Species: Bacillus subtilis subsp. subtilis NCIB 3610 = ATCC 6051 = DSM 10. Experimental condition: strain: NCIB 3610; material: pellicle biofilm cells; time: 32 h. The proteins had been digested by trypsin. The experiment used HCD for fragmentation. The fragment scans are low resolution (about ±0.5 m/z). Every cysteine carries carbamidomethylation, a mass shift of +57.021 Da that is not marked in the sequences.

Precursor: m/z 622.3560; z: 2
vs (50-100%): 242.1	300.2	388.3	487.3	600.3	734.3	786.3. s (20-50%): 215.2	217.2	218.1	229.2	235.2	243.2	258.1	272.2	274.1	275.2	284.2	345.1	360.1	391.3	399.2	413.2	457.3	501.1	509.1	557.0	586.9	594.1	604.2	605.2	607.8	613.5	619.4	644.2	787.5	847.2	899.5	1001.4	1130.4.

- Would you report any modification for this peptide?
  None to report.

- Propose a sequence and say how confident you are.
  #1 ASGELWIVIQK (firm)

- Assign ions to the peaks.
  786.3 = y6, 600.3 = y5, 487.3 = y4, 388.3 = y3, 275.2 = y2, 899.5 = y7, 345.1 = b4, 787.5 = y6 iso1, 613.5 = prec-H2O^2, 586.9 = y10^2, 644.2 = b6

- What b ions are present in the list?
  b4 and b6.

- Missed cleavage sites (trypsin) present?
  Count: 0.

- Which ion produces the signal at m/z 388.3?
  m/z 388.3 = y3; the last 3 residues (IQK), charge 1+.